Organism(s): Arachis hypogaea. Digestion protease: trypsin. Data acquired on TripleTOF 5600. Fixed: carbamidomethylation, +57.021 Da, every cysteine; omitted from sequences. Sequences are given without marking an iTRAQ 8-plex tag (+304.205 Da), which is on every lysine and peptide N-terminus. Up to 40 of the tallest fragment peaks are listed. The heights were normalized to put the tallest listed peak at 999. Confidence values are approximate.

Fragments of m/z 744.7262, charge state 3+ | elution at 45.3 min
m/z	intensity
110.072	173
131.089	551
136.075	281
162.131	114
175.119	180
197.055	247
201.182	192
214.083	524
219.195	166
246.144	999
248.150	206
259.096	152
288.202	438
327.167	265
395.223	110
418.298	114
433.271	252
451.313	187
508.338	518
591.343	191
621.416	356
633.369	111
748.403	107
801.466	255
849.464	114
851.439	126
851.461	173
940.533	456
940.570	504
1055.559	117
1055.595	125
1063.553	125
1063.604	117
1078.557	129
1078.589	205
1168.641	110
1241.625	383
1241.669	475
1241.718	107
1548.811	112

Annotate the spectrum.
* 451.313 = y1 +K
* 508.338 = y2 +G
* 621.416 = y3 +L
* 433.271 = b1 +Q
* 591.343 = b3 +AS
* 801.466 = b5 +PI
* 1063.553 = b7 +FD

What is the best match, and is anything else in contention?
QASPIFDSFENALGK
Confidence: 0.99

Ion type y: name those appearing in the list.
y1, y2 and y3.

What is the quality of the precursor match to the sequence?
The calculated m/z comes out at 744.7422, for an error of -21.5 ppm.

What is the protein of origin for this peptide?
glutathione transferase (Ahy_A02g008021, A0A445EDT6), residues 150 to 164; number of other genes with the same peptide: 2.

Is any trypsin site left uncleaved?
The peptide contains none.